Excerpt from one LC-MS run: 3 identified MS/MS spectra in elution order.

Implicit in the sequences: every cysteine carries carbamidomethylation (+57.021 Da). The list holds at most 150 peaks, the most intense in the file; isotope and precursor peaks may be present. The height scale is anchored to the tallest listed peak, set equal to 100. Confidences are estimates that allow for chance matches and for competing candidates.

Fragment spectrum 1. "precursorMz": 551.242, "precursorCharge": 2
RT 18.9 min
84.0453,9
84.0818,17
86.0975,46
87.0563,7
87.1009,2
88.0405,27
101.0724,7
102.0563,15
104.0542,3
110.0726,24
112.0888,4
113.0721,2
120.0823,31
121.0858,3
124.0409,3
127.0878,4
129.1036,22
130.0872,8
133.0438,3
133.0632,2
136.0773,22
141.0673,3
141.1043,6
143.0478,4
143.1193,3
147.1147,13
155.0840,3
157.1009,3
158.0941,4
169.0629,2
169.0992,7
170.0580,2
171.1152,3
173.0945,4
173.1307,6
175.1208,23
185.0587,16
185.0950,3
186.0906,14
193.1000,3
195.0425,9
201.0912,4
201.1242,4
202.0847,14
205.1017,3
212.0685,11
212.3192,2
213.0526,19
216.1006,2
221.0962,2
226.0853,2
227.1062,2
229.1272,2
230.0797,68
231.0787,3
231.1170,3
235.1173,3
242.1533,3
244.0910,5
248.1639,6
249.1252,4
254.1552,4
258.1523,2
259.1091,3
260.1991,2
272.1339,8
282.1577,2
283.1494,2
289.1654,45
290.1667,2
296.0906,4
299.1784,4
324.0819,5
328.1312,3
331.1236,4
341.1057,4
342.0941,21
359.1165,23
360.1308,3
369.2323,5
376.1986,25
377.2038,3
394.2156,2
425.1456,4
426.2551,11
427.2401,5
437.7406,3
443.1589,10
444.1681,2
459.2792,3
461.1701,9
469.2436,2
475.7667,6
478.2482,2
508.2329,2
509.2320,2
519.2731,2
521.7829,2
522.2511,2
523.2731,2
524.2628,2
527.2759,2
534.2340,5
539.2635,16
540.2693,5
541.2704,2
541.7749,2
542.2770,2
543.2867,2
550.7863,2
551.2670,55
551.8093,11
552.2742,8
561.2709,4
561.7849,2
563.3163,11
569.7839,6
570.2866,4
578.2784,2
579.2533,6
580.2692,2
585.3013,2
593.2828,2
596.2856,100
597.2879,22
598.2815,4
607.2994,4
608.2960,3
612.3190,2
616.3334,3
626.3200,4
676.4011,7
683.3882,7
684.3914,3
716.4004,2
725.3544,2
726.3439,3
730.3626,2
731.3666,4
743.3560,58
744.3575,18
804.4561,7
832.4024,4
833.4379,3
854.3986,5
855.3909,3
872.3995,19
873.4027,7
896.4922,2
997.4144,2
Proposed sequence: DNEFGYSNR
P(correct): 0.99
Competing matches: n/a
Elemental formula: C46H64N14O18
Explained peaks:
immonium E-H2O: 84.0453
immonium N: 87.0563
a1: 88.0405
immonium E: 102.0563
immonium R-NH3: 112.0888
immonium F: 120.0823
immonium F isotope: 121.0858
immonium Y: 136.0773
y1-NH3: 158.0941
y1: 175.1208
internal GY-CO: 193.1000
a2: 202.0847
internal FG: 205.1017
b2-H2O: 212.0685
b2-NH3: 213.0526
internal GY: 221.0962
b2: 230.0797
y2: 289.1654
y2 isotope: 290.1667
b3-NH3: 342.0941
y3: 376.1986
y3 isotope: 377.2038
y4: 539.2635
y4 isotope: 540.2693
y4 2nd isotope: 541.2704
y5-H2O: 578.2784
y5-NH3: 579.2533
y5: 596.2856
y5 isotope: 597.2879
y6: 743.3560
y6 isotope: 744.3575
y7: 872.3995
y7 isotope: 873.4027

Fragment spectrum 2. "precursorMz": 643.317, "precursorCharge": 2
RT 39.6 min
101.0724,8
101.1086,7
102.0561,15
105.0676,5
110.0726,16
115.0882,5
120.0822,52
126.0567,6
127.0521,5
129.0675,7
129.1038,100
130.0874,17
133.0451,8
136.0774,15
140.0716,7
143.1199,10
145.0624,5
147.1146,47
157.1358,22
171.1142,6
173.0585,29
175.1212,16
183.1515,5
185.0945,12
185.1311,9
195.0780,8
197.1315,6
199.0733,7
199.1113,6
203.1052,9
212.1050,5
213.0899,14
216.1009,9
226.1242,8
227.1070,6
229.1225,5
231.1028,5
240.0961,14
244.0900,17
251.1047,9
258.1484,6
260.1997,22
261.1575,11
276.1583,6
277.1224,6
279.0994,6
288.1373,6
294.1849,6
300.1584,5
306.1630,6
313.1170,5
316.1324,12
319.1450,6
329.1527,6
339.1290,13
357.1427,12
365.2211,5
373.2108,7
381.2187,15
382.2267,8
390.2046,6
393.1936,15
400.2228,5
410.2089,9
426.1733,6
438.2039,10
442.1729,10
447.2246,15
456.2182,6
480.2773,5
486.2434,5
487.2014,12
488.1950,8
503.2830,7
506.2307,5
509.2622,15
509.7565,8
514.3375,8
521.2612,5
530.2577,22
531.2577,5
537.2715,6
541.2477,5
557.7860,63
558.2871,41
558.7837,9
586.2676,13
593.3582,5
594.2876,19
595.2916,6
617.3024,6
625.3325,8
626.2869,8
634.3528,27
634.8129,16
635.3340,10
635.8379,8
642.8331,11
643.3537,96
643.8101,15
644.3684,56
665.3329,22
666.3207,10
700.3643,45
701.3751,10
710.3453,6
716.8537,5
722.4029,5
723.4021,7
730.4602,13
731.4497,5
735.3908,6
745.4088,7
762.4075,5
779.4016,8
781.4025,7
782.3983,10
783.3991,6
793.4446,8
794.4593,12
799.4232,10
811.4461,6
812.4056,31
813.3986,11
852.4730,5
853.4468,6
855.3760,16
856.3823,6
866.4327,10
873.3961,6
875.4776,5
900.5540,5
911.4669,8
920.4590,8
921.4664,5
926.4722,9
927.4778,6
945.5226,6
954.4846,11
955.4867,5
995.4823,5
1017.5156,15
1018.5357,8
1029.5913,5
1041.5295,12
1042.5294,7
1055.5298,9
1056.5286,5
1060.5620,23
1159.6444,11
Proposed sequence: ETGSVFAFGENK
P(correct): 0.99
Competing matches: n/a
Elemental formula: C57H84N14O20
Explained peaks:
immonium K: 101.1086
a1: 102.0561
immonium F: 120.0822
y1-H2O: 129.1038
y1-NH3: 130.0874
y1: 147.1146
a2: 203.1052
b2-H2O: 213.0899
b2: 231.1028
y2: 261.1575
b4-H2O: 357.1427
y3: 390.2046
y4: 447.2246
b5-H2O: 456.2182
y5: 594.2876
y5 isotope: 595.2916
precursor-NH3 2+: 634.8129
y6: 665.3329
y7: 812.4056
y8: 911.4669
y10: 1055.5298
y10 isotope: 1056.5286

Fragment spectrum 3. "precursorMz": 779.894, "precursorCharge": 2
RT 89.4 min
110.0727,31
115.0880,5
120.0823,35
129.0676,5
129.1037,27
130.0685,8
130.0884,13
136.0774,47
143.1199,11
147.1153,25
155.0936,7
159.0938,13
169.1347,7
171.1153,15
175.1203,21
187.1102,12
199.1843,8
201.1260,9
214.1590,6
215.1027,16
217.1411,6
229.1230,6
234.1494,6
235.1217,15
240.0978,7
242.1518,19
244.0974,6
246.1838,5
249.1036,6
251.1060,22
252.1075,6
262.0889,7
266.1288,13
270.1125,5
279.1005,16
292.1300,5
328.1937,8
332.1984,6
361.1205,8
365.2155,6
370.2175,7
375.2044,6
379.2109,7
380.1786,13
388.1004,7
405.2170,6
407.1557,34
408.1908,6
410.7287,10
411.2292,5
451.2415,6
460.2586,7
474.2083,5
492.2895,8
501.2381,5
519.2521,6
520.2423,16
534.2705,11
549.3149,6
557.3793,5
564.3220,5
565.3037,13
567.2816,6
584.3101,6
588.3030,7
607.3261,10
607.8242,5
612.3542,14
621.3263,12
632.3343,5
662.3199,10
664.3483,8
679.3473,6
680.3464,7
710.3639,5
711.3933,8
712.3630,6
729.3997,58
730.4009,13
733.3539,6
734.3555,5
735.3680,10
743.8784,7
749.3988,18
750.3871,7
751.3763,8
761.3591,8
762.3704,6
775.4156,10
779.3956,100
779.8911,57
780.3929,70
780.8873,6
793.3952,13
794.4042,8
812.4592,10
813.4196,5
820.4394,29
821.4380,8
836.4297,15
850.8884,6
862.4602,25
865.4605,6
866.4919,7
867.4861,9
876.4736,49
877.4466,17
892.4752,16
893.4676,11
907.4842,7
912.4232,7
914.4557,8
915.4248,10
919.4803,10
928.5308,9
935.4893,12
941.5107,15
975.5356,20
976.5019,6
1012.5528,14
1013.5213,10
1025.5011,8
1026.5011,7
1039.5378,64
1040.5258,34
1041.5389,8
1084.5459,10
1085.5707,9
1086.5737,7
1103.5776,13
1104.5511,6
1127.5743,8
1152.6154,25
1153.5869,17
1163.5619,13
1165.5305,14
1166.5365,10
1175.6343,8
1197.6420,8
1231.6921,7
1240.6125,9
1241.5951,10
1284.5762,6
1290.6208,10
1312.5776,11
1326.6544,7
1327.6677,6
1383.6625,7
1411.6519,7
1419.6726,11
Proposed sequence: DYQLYFPITQDR
P(correct): 0.99
Competing matches: n/a
Elemental formula: C72H103N17O22
Explained peaks:
immonium F: 120.0823
immonium Y: 136.0774
y1: 175.1203
a2: 251.1060
a2 isotope: 252.1075
b2: 279.1005
internal YQL: 405.2170
b3: 407.1557
y4-H2O: 501.2381
y4: 519.2521
b4: 520.2423
y5: 632.3343
y6-H2O: 711.3933
y6-NH3: 712.3630
y6: 729.3997
y6 isotope: 730.4009
precursor 2+: 779.8911
precursor 2+ isotope: 780.3929
y7: 876.4736
y8: 1039.5378
b8: 1040.5258
y9: 1152.6154

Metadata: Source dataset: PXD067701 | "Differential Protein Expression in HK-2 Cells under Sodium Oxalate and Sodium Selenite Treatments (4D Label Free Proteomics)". The biological material was derived from Homo sapiens. Experimental condition: strain: HK-2; material: cells; treatment: sodium oxalate. Proteins were proteolysed with trypsin. Setup: Q Exactive, HCD.